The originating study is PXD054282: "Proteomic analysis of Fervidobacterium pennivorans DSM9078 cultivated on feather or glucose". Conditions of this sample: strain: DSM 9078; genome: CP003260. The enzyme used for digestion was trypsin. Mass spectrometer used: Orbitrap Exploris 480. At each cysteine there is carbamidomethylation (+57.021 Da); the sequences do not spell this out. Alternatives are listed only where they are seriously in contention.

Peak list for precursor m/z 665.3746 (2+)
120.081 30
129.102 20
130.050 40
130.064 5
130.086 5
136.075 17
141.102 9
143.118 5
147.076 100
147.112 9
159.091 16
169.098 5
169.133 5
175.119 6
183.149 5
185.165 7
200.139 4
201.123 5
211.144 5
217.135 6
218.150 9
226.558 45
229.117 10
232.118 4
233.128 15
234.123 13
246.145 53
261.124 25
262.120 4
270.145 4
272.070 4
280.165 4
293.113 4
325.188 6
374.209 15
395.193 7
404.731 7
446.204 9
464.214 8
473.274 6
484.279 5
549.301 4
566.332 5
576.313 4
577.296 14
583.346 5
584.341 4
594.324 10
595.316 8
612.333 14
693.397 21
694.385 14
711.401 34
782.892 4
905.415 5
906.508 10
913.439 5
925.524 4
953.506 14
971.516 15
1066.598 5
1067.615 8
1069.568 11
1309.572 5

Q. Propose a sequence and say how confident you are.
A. QPVSSIVPYIVQ (firm)

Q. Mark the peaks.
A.
- y1-NH3, 130.050
- Imm-Y, 136.075
- y1, 147.076
- SI internal, 201.123
- y2-NH3, 229.117
- PY-CO internal, 233.128
- y2, 246.145
- PY internal, 261.124
- b3, 325.188
- PYI internal, 374.209
- b4-NH3, 395.193
- IVPY internal, 473.274
- PVSSI internal, 484.279
- PVSSIV internal, 583.346
- a6, 584.341
- b6-H2O, 594.324
- b6, 612.333
- b7-H2O, 693.397
- b7, 711.401
- b9-H2O, 953.506
- b9, 971.516
- b10-H2O, 1066.598

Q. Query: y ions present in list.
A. y1 and y2.

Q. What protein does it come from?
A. Uncharacterized protein (Ferpe_1343, H9UD27), residues 509 to 520.